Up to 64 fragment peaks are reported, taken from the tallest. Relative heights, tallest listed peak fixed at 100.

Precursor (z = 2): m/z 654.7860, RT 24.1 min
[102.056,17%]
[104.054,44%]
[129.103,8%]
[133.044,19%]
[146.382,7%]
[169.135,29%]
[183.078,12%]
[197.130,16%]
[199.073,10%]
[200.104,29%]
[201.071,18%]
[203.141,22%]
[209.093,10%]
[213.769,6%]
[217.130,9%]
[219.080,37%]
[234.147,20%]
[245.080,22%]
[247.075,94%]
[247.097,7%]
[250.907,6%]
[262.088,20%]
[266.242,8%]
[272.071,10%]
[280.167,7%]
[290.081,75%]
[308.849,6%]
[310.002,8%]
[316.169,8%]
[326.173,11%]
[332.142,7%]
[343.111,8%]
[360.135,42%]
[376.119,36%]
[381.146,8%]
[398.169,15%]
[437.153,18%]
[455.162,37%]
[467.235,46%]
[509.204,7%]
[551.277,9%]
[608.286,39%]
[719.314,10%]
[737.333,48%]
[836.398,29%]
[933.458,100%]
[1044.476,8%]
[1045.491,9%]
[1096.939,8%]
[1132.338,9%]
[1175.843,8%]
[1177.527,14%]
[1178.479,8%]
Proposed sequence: MDEPVEGSTESK - 99%
Mods: none
Elemental formula: C52H85N13O24S
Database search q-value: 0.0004
Measured neutral mass: 1307.557 Da
Fragment matches: 102.06 imm(E), 104.05 imm(M), 129.10 y1-H2O+, 169.14 int. PV-CO, 197.13 int. PV, 219.08 a2+, 234.15 y2+, 245.08 int. DE, 247.08 b2+, 326.17 int. EPV, 376.12 b3+, 455.16 b4-H2O+, 467.24 y9++, 551.28 y5+, 608.29 y6+, 719.31 y7-H2O+, 737.33 y7+, 836.40 y8+, 933.46 y9+, 1044.48 y10-H2O+, 1177.53 y11+

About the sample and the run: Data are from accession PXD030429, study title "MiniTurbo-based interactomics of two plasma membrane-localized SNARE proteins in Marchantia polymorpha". Source organism: Marchantia polymorpha. Cleavage enzyme: trypsin. The spectra come from Q Exactive, and fragmentation was by HCD.